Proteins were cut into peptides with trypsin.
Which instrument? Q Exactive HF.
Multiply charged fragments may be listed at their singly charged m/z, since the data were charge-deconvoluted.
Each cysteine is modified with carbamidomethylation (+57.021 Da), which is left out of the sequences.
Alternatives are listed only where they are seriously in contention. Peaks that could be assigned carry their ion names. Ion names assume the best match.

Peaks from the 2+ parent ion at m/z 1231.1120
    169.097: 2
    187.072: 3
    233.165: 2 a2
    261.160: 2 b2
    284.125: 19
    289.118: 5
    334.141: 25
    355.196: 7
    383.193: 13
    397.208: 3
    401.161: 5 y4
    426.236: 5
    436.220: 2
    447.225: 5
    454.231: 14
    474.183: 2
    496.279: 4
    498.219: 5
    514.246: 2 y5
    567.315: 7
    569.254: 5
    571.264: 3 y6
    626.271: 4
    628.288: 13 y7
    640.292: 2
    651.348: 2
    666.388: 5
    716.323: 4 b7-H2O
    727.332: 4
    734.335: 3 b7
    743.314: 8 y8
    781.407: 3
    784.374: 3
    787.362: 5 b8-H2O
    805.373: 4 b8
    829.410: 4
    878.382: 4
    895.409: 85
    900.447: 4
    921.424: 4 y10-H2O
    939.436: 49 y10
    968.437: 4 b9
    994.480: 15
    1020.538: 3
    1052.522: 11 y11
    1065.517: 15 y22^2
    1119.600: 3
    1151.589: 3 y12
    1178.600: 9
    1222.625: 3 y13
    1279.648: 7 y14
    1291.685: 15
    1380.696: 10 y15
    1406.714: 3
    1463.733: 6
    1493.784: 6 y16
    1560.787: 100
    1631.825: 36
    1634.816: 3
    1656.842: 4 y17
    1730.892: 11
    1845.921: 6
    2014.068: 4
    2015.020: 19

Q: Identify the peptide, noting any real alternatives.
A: FLASDEAAYITGAVIPVDGGLGMGH (almost certain, 98%)
Apparently also in the isolation window: DAFLPADVAPGDLLAVPATGAYCR/2 at m/z 1230.62, with 187.072 -> b2, 334.141 -> b3, 447.225 -> b4, 569.254 -> y4, 626.271 -> y5, 829.410 -> b8, 895.409 -> y8, 900.447 -> b9, 994.480 -> y9, 1178.600 -> y11, 1291.685 -> y12, 1406.714 -> y13, 1463.733 -> y14, 1560.787 -> y15, 1631.825 -> y16, 1730.892 -> y17, 1845.921 -> y18